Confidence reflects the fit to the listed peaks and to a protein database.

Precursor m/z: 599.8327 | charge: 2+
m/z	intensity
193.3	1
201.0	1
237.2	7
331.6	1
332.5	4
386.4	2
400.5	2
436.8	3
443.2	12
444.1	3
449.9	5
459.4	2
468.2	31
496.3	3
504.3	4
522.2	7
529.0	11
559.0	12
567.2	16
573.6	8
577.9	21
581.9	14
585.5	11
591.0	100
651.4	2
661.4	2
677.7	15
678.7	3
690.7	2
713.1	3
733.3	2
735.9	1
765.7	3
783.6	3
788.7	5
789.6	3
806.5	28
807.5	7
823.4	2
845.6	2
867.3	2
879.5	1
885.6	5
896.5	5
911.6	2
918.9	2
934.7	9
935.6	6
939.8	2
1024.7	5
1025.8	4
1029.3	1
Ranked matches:
* TYKENFLKR, 99%
Mods: none
Precursor error: +0.2 ppm
Explained intensity: 57%
From protein: Ubiquitin carboxyl-terminal hydrolase 39 (USP39, Q53GS9)
Location: 432-440
Observed mass: 1197.651 Da
Order taken from the database: T1-Y2, N5-F6
Peak labels:
  237.2 a(2)
  468.2 y(7)²⁺
  504.3 b(4)-H2O
  591.0 prec-H2O²⁺
  677.7 y(5)
  678.7 y(5) isotope
  783.6 b(6)
  788.7 y(6)-H2O
  806.5 y(6)
  807.5 y(6) isotope
  896.5 b(7)
  934.7 y(7)
  935.6 y(7) isotope
  1024.7 b(8)
  1025.8 b(8) isotope

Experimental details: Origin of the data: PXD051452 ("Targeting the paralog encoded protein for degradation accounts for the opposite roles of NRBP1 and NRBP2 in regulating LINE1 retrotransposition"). The material is from Homo sapiens. Experimental condition: strain: MCF-7; material: cells; extract: immunoprecipitate, in-gel trypsin digest. Cleavage enzyme: trypsin. Fragment tolerance: 0.5 m/z.